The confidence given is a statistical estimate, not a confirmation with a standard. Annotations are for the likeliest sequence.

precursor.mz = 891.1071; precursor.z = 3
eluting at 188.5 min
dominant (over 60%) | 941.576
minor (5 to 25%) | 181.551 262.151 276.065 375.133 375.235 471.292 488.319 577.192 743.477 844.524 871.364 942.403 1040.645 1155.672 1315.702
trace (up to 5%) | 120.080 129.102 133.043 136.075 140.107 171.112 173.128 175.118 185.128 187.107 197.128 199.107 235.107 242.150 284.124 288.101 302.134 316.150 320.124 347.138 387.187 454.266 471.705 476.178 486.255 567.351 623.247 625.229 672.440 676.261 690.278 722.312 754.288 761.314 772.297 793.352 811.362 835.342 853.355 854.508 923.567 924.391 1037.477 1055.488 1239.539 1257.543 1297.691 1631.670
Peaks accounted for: y1 +R (175.118), y2 +S (262.151), y3 +I (375.235), y4 +I (488.319), y5 +K(prop) (672.440), y6 +A (743.477), y7 +T (844.524), y8 +P (941.576), y8^2 (471.292), y9 +V (1040.645), y10 +D (1155.672), y11 +C(cam) (1315.702), b6 (625.229), b7 +F (772.297), b8 +V (871.364), b9 +A (942.403), b10 +L (1055.488), b12 +SD (1257.543), b15 +VC(cam)D (1631.670), y8-H2O (923.567), y11-H2O (1297.691), b3-H2O (288.101), b7-H2O (754.288), b8-H2O (853.355), b9-H2O (924.391), b10-H2O (1037.477), b12-H2O (1239.539), int(VA) (171.112), int(AL) (185.128), int(VP) (197.128), int(PT) (199.107), int(SF) (235.107), int(C(cam)D) (276.065), int(SDV-H2O) (284.124), int(SDV) (302.134), int(LSD) (316.150), int(FGD) (320.124), int(DVC(cam)) (375.133), int(ALSD) (387.187), int(PTAK(prop)) (454.266), int(PTAK(prop)I) (567.351), imm(F) (120.080), imm(C(cam)) (133.043)
Interpretation: MSSFGDFVALSDVC(cam)DVPTAK(prop)IISR (confidence 90%)
Modifications: carbamidomethylation on C14 and propionylation on K20; Mass error: -1.4 ppm; Bond coverage: 17 of 23; Protein match: Bifunctional purine biosynthesis protein ATIC (ATIC, P31939); Position in protein: 312-335; Taxon: Homo sapiens; Residues the ladder does not order: M1-D6, S11-D12

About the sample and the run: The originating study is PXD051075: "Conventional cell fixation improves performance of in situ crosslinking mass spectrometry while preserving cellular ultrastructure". Organisms in this study: Escherichia coli and Homo sapiens. The sample: strain: A549; material: cells; treatment: no fixation; dose: 1 mM labeling reagent; time: 30 min labeling; medium: Ham's F-12K with 10% FBS. The digesting enzyme was trypsin. Instrument used: Orbitrap Eclipse. Fragmentation used: HCD.